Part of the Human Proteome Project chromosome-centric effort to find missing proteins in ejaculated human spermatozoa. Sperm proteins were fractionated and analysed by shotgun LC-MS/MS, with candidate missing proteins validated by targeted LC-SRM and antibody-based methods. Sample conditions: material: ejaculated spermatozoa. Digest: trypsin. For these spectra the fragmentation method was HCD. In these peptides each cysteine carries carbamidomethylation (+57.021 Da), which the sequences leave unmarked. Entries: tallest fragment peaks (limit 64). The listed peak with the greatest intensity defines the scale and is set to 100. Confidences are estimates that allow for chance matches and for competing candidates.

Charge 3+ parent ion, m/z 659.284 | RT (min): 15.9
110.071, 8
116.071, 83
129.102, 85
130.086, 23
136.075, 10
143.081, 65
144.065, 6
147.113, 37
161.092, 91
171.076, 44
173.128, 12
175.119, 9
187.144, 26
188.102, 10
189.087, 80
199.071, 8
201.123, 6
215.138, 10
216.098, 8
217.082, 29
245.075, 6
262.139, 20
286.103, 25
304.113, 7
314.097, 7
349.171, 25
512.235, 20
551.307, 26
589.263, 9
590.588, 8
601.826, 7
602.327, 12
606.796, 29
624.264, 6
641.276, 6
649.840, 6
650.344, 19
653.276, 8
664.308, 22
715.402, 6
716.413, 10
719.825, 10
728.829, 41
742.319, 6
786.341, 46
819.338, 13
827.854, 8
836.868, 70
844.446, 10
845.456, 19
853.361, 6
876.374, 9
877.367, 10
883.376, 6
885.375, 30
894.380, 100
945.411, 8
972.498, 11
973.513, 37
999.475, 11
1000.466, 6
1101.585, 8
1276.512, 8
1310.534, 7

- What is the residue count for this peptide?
  Residues: 17.

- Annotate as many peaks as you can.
  147.113 y1 | 262.139 y2 | 349.171 y3 | 512.235 y4 | 641.276 y5 | 742.319 y6 | 999.475 y8 | 606.796 y10++ | 664.308 y11++ | 728.829 y12++ | 786.341 y13++ | 836.868 y14++ | 894.380 y15++ | 189.087 b2 | 304.113 b3 | 129.102 y1-H2O | 130.086 y1-NH3 | 719.825 y12-H2O++ | 827.854 y14-H2O++ | 885.375 y15-H2O++ | 171.076 b2-H2O | 286.103 b3-H2O | 161.092 a2 | 653.276 prec-H2O+++ | 173.128 int VT-CO | 199.071 int TD-H2O | 201.123 int VT | 217.082 int TD | 245.075 int DE | 136.075 immonium Y

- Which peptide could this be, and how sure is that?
  * STDTDEDNVTRTEYSDK (prob. 0.99)

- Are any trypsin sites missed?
  1 skipped, after R11.

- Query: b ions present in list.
  b2 and b3.